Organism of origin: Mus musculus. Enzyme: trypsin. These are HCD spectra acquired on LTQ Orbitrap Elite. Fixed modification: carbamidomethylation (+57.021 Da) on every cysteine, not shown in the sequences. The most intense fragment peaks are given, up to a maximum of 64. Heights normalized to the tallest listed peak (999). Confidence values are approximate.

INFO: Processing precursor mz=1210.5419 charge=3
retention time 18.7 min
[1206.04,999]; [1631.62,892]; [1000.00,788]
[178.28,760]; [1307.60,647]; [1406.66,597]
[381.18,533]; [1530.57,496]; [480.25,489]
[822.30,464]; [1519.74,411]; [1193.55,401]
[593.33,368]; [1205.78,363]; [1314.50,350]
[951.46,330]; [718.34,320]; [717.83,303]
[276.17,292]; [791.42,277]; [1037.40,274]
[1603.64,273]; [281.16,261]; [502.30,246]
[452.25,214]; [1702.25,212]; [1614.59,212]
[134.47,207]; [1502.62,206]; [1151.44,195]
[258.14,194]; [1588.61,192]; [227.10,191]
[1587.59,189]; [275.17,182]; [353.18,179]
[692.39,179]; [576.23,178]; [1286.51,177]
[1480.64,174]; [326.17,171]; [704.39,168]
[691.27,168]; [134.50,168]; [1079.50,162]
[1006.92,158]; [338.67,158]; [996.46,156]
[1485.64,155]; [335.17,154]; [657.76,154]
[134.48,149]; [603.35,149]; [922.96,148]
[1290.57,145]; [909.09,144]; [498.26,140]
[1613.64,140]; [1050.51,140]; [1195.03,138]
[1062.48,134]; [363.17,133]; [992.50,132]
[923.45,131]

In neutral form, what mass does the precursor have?
3628.604 Da, the result of (m/z minus 1.00728) times 3.

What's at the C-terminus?
The residue is lysine (K).

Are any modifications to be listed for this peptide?
No modification to report.

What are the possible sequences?
CGRDAMMSQNYSETPGPEVIVNNQCSTTNLQK
ID confidence: 99%

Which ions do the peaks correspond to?
b14	1631.62
y18 2+	1000.00
y11	1307.60
y12	1406.66
internal PGPE	381.18
b13	1530.57
internal PGPEV	480.25
b7	822.30
y13	1519.74
y10	1193.55
internal PGPEVI	593.33
b11	1314.50
y8	951.46
y7	791.42
b9	1037.40
y4	502.30
b14-NH3	1614.59
b10	1151.44
y2-NH3	258.14
internal PE	227.10
y2	275.17
internal TPGP	353.18
b10 2+	576.23
a11	1286.51
internal PEV	326.17
y6	704.39
b6	691.27
y9	1079.50
b11 2+	657.76
y5	603.35
y16 2+	922.96
y11-NH3	1290.57
b14-H2O	1613.64
y19 2+	1050.51
y9-NH3	1062.48

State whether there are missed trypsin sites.
1 missed: after R3.

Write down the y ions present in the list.
y2, y4, y5, y6, y7, y8, y9, y10, y11, y12, y13, y16, y18 and y19.